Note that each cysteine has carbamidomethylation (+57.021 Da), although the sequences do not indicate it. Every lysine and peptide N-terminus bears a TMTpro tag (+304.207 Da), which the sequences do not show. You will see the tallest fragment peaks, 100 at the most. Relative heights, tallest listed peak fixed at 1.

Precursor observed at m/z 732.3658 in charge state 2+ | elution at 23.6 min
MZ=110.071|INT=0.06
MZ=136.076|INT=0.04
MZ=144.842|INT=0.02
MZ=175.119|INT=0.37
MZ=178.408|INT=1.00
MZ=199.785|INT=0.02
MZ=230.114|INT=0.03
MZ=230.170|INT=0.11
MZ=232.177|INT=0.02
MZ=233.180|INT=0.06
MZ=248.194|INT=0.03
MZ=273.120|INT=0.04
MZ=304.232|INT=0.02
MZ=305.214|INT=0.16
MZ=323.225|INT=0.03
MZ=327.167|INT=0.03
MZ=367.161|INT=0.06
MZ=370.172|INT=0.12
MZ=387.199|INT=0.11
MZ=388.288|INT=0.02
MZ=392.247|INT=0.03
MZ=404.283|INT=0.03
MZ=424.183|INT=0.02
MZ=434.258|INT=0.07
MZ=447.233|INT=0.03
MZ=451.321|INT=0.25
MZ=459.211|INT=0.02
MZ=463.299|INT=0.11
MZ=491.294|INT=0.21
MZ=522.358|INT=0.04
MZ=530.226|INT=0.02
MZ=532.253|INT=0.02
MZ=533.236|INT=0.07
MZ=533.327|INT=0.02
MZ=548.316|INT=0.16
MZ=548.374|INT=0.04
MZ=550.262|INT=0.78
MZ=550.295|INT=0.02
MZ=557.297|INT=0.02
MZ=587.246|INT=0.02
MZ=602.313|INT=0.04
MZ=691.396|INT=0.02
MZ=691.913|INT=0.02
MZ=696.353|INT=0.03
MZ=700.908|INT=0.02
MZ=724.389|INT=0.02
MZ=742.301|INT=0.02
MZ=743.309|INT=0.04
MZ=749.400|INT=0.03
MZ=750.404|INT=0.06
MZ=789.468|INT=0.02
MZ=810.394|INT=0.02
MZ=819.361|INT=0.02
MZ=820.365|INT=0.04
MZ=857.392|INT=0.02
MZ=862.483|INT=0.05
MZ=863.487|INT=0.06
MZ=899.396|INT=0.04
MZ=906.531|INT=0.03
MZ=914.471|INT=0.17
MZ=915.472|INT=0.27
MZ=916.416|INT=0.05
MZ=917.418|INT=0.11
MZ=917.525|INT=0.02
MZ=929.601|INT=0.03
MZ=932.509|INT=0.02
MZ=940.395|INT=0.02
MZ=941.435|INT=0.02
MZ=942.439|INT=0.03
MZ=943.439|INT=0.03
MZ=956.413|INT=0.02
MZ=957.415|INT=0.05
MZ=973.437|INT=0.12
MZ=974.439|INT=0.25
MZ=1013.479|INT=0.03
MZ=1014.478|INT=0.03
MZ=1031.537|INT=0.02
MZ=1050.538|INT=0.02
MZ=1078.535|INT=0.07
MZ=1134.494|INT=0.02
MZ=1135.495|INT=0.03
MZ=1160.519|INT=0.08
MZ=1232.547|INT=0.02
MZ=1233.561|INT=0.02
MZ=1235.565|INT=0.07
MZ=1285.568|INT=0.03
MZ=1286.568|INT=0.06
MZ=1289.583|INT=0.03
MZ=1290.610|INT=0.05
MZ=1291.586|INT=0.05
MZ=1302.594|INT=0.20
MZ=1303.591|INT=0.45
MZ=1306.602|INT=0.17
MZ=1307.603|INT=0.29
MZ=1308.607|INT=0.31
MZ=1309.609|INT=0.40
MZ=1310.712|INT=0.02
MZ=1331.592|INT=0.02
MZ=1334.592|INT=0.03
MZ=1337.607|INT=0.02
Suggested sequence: WGPPGDYPDR (prob. 0.99)
Modifications: only the fixed ones | Elemental formula: C61[13C]7H95N15[15N]2O19 | Calculated monoisotopic mass: 1462.7166 Da | Intensity explained: 31% | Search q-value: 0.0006 | Organism: Homo sapiens | Measured neutral mass: 1462.717 Da | Peptide ends: one end was not made by the enzyme | Order not shown by the fragments: P4-D6, P8-D9
Fragment assignments: immonium Y = 136.076 | y1+ = 175.119 | y2-NH3+ = 273.120 | cleaved tag = 305.214 | int PPGD = 367.161 | y3-NH3+ = 370.172 | y3+ = 387.199 | a1+ = 463.299 | b1+ = 491.294 | int PPGDY = 530.226 | y4-H2O+ = 532.253 | y4-NH3+ = 533.236 | b2+ = 548.316 | y4+ = 550.262 | y7+ = 819.361 | y8-NH3+ = 899.396 | b6+ = 914.471 | y8+ = 916.416 | y9-NH3+ = 956.413 | y9+ = 973.437

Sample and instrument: The sample originates from Homo sapiens. Recorded for this sample: strain: HCT116; material: cell lysate; extract: soluble fraction after 48-58 °C heat gradient; multiplexed treatments: water control, O-acetyl-ADP-ribose, ADP-ribose, nicotinamide, NAD, AMP (1 mM each). The peptides result from digestion with trypsin. These are HCD spectra acquired on Orbitrap Fusion Lumos.